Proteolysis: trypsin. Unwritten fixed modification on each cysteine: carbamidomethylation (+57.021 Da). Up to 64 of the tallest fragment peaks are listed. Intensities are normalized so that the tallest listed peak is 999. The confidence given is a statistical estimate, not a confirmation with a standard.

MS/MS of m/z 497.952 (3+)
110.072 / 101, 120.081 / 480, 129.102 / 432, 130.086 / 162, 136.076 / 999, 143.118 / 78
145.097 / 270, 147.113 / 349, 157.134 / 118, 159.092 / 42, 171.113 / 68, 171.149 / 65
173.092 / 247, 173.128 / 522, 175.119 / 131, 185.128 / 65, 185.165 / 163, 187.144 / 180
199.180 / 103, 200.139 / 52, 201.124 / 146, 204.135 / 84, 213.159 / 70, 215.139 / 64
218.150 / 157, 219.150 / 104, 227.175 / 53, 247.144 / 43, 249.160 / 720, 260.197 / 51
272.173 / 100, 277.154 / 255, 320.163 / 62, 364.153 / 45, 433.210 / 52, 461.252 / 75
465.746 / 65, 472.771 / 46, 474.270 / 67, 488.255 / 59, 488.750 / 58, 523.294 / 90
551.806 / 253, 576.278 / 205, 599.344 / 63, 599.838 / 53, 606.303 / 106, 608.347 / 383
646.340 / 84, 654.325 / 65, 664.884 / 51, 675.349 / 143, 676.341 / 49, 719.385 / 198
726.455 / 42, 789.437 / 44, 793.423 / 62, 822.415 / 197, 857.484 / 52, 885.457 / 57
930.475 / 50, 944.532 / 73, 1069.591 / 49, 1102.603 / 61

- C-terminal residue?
  Lysine [K].

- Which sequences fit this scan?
  YLLGTSMARPAIAK (prob. 0.99)

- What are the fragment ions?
  129.102 -> y1-H2O+ | 130.086 -> y1-NH3+ | 136.076 -> Y immonium | 143.118 -> int LG-CO | 147.113 -> y1+ | 157.134 -> int AI-CO | 171.113 -> int LG | 185.128 -> int AI | 199.180 -> int LL-CO | 200.139 -> y2-H2O+ | 201.124 -> y2-NH3+ | 218.150 -> y2+ | 227.175 -> int LL | 249.160 -> a2+ | 277.154 -> b2+ | 472.771 -> y9++ | 488.255 -> b9-H2O++ | 488.750 -> b9-NH3++ | 523.294 -> y10++ | 551.806 -> y11++ | 599.344 -> y12-H2O++ | 599.838 -> y12-NH3++ | 608.347 -> y12++ | 664.884 -> y13++ | 726.455 -> y7+ | 944.532 -> y9+ | 1102.603 -> y11+